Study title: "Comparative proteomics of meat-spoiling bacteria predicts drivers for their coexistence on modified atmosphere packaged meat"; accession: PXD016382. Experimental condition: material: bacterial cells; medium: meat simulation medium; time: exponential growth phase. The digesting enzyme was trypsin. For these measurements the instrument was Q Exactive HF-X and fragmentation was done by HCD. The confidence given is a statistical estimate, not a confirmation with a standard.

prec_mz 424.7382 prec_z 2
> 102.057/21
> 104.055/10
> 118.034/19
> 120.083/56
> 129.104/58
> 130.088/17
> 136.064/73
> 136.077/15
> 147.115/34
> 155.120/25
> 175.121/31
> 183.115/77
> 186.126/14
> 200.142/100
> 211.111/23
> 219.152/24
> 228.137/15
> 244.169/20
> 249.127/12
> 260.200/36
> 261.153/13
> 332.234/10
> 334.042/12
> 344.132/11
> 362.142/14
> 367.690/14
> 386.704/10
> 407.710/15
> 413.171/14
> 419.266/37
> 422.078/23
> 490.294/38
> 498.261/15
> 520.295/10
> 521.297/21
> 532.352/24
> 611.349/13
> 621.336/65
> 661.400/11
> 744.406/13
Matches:
1. NLMTELK (very strong)
Mods: none
Chemical formula: C36H65N9O12S
Share of listed intensity explained: 42%
Backbone bonds with an ion: 4 of 6
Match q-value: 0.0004
Neutral mass: 847.462 Da
Residues whose order the peaks leave open: N1-L2, T4-E5
Peak assignments: 102.057 = imm(E); 104.055 = imm(M); 129.104 = y1-H2O; 130.088 = y1-NH3; 147.115 = y1; 200.142 = a2; 211.111 = b2-NH3; 228.137 = b2; 260.200 = y2; 344.132 = MTE-H2O internal; 362.142 = MTE internal; 490.294 = y4; 621.336 = y5